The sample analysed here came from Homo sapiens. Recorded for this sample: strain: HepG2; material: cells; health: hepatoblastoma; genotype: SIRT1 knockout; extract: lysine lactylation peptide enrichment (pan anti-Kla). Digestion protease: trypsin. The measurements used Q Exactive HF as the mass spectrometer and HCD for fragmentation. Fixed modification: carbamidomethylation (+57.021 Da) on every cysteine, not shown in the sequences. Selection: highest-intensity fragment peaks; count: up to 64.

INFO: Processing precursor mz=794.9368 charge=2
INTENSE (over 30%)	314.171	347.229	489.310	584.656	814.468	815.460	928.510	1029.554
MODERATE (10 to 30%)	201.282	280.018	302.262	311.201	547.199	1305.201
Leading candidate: ALEFVTNPDIAAK(+72.02)K
Match probability: 30%
Alternative assignments: ALEFVTNPDIAAKK(+72.02) [10%]
Neutral mass: 1587.859 Da
Annotation for the first candidate: y2 347.23, y7 814.47, y8 928.51, y9 1029.55, b3 314.17